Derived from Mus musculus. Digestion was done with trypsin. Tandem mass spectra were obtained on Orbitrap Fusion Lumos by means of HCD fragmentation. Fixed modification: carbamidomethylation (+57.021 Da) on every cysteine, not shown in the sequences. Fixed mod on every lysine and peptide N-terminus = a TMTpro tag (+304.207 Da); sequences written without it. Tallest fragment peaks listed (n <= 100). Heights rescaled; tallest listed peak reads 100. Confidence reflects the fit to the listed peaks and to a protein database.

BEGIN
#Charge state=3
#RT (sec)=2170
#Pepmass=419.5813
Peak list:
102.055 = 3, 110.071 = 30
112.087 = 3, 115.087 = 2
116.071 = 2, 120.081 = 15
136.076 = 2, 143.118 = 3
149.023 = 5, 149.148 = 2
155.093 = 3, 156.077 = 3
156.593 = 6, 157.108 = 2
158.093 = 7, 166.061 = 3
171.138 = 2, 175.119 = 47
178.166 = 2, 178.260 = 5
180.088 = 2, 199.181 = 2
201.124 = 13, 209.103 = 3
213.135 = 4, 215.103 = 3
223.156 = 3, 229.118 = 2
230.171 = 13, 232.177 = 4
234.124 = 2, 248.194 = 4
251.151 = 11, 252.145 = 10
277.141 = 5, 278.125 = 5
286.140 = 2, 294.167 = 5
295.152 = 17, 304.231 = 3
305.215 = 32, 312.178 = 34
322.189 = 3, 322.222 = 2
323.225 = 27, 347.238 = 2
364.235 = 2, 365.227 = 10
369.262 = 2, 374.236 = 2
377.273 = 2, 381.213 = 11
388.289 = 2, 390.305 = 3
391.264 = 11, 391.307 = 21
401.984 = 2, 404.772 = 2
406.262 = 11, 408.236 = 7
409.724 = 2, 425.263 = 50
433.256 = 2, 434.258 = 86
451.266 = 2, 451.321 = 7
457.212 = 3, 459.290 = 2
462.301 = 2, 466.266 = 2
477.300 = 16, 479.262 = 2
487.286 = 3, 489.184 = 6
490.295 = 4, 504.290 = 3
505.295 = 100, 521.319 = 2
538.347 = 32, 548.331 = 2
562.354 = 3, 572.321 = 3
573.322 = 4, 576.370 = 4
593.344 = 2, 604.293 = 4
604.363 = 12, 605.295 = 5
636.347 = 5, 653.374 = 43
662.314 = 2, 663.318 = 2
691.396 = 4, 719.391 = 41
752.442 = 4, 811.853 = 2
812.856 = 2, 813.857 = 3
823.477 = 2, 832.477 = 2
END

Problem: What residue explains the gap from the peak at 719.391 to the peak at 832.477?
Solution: Subtraction gives 113.086, which matches the residue mass of leucine or isoleucine (L/I) (113.084).

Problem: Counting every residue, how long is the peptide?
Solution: The peptide is 8 residues long.

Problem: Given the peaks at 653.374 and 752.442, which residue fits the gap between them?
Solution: The residue matching the gap of 99.068 is valine (V), residue mass 99.068.

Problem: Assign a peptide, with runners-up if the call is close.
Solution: EAVDILHR [near certain, 99%]

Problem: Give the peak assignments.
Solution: y1+ +R at 175.119, y2+ +H at 312.178, y2++ at 156.593, y3+ +L at 425.263, y3++ at 213.135, y4+ +I at 538.347, y5+ +D at 653.374, y6+ +V at 752.442, y7+ +A at 823.477, b1+ +E at 434.258, b2+ +A at 505.295, b3+ +V at 604.363, b4+ +D at 719.391, b5+ +I at 832.477, y1-H2O+ at 157.108, y1-NH3+ at 158.093, y2-H2O+ at 294.167, y2-NH3+ at 295.152, y3-NH3+ at 408.236, y4-NH3+ at 521.319, y5-NH3+ at 636.347, b2-H2O+ at 487.286, a1+ at 406.262, a2+ at 477.300, a3+ at 576.370, a4+ at 691.396, internal DI-CO at 201.124, internal VD at 215.103, internal LH-CO at 223.156, internal DI at 229.118, internal LH at 251.151, internal AVD at 286.140, internal ILH at 364.235, internal DILH at 479.262, immonium E at 102.055, immonium H at 110.071, immonium R-NH3 at 112.087, cleaved tag at 305.215

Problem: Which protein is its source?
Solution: Coiled-coil domain-containing protein 141 (Ccdc141, E9Q8Q6), residues 1046 to 1053.

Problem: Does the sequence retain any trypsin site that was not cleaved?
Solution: Count: 0.